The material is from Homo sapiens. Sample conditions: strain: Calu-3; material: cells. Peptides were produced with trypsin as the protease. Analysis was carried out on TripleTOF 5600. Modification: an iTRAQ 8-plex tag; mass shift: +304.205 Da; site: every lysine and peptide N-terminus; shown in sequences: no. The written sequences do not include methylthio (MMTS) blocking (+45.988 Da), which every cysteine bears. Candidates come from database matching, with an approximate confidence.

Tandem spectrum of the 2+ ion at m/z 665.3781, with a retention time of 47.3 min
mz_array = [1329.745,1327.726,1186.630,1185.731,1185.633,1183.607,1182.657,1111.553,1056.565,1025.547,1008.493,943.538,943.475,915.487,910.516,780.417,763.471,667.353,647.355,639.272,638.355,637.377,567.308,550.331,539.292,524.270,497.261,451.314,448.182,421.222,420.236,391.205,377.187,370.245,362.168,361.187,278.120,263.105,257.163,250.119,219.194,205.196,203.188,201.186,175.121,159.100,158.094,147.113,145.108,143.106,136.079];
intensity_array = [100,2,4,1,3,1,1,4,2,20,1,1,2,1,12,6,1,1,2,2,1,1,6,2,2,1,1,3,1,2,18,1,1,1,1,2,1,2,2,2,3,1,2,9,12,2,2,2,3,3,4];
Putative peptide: DFVNYLVR
Confidence in the match: high, 99%
Other candidates: none found
Elemental formula: C55[13C]7H96N15[15N]O16
Theoretical neutral mass: 1328.7395 Da
Cleavages seen: 6 of 7
From protein: ATP-dependent RNA helicase A (DHX9, Q08211)
Protein positions: 64-71
Taxon: Homo sapiens
Residues the ladder does not order: V3-N4
Matched peaks: 158.094 -> y1-NH3; 175.121 -> y1; 257.163 -> y2-NH3; 361.187 -> int(FVN); 370.245 -> y3-NH3; 420.236 -> b1; 550.331 -> y4; 567.308 -> b2; 647.355 -> y5-NH3; 780.417 -> b4; 910.516 -> y7; 915.487 -> a5; 943.475 -> b5; 1056.565 -> b6; 1329.745 -> precursor